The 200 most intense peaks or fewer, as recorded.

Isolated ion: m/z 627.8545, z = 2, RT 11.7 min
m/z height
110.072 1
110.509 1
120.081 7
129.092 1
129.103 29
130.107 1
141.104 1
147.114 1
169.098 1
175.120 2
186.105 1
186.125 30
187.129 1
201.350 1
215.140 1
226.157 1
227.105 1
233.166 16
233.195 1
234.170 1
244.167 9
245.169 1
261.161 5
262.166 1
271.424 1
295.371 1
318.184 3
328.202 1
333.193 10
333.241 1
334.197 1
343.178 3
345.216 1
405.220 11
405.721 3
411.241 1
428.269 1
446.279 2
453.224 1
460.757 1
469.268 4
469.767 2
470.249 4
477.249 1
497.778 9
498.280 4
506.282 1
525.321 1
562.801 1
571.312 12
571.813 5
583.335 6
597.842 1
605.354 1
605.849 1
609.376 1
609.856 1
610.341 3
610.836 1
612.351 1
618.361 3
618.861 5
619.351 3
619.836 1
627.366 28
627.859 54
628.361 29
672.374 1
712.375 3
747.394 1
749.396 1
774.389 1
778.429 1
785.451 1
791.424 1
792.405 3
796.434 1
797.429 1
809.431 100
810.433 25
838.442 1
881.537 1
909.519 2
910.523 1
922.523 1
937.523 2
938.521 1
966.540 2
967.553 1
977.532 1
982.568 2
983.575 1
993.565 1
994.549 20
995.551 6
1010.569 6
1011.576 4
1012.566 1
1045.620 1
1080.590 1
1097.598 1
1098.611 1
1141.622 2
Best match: LFGKPELHGTR (confident)
Modified residues: none | Chemical formula: C57H91N17O15 | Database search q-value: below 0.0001 | Observed mass: 1253.694 Da | Order taken from the database: G9-T10
Matched peaks: 110.072 [imm(H)], 120.081 [imm(F)], 175.120 [y1], 186.125 [int GK], 187.129 [int GK isotope], 226.157 [int KP], 227.105 [int PE], 233.166 [a2], 234.170 [a2 isotope], 261.161 [b2], 262.166 [b2 isotope], 318.184 [b3], 333.193 [y3], 334.197 [y3 isotope], 405.220 [y7^2+], 405.721 [y7^2+ isotope], 428.269 [b4-H2O], 446.279 [b4], 453.224 [y4-NH3], 460.757 [y8-NH3^2+], 469.268 [y8^2+], 469.767 [y8^2+ isotope], 470.249 [y4], 477.249 [int PELH], 497.778 [y9^2+], 498.280 [y9^2+ isotope], 525.321 [b5-H2O], 562.801 [y10-NH3^2+], 571.312 [y10^2+], 571.813 [y10^2+ isotope], 583.335 [y5], 627.859 [p^2+], 628.361 [p^2+ isotope], 672.374 [b6], 712.375 [y6], 791.424 [y7-H2O], 792.405 [y7-NH3], 809.431 [y7], 810.433 [y7 isotope], 922.523 [b8], 937.523 [y8], 938.521 [y8 isotope], 994.549 [y9], 995.551 [y9 isotope], 1080.590 [b10], 1141.622 [y10]

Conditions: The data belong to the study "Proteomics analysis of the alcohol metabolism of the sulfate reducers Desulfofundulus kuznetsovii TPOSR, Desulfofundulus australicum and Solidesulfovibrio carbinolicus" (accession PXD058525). Conditions of this sample: material: cells; genotype: wild type; treatment: electron donor: ethanol; dose: 20 mM; medium: sulfate basal medium with cobalt and vitamin B12; time: mid-exponential phase. Proteins were cut into peptides with trypsin. Acquisition: HCD on Orbitrap Exploris 480.